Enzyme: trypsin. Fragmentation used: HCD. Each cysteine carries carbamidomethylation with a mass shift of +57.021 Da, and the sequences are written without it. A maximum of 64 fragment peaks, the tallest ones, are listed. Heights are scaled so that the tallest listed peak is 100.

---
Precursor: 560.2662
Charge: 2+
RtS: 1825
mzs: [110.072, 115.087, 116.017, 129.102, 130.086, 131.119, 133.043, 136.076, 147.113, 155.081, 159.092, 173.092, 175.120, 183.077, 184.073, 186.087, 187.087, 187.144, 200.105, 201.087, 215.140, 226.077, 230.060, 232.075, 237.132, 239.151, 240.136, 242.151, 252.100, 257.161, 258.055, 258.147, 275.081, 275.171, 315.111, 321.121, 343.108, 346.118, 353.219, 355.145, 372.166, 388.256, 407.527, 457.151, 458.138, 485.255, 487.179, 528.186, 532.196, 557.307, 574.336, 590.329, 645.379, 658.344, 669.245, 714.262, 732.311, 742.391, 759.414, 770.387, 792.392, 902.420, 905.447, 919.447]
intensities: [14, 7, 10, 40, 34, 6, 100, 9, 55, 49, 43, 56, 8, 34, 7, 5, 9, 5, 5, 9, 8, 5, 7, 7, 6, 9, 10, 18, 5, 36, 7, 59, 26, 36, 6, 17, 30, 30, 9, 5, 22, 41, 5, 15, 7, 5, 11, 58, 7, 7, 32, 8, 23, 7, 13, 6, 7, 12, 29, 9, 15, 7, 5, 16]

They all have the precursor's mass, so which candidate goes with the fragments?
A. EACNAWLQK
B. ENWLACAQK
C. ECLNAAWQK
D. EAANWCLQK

EACNAWLQK, labeled A.

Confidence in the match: 0.99
Labelled peaks:
mz,ion
129.10,y1-18
130.09,y1-17
133.04,immonium C(cam)
147.11,y1
159.09,immonium W
173.09,a2
183.08,b2-18
186.09,int(NA)
201.09,b2
232.08,int(AC)
242.15,int(LQ)
257.16,y2-18
258.15,y2-17
275.08,int(CN)
275.17,y2
343.11,b3-18
346.12,int(ACN)
372.17,int(NAW)
388.26,y3
457.15,b4-18
458.14,b4-17
528.19,b5-18
532.20,int(CNAW)
557.31,y4-17
574.34,y4
645.38,y5
714.26,b6-18
742.39,y6-17
759.41,y6
902.42,y7-17
919.45,y7